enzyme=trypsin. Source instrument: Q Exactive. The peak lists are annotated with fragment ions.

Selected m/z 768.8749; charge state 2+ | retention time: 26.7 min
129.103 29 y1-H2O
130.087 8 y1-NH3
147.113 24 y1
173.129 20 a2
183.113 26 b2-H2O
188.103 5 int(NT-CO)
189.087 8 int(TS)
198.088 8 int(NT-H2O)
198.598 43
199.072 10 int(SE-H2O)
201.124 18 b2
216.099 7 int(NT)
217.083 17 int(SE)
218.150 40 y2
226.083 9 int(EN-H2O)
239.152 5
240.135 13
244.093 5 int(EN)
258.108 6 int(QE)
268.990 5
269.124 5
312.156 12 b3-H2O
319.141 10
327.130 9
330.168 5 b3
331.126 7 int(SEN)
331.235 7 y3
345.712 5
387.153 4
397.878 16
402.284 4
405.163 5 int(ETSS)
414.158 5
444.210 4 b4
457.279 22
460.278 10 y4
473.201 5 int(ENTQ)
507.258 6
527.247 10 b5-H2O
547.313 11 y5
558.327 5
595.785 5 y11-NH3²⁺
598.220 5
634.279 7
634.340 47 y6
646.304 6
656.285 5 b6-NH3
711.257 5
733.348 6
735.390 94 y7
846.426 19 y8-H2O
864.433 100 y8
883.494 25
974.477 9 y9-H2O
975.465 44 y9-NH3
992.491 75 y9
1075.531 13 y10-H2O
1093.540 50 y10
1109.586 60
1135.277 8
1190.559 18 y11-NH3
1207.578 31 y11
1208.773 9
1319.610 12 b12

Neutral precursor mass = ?
1535.735 Da, found by subtracting 1.00728 from the m/z and multiplying the difference by 2.

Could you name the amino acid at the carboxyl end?
Lysine (K)

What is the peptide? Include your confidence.
LSENTQETSSEIAK (0.99)
Probably mixed in: TAQKPEPIDTPNVK, charge 2, m/z 769.42; its peaks: y4 457.28, y5 558.33, y8 883.49, y10 1109.59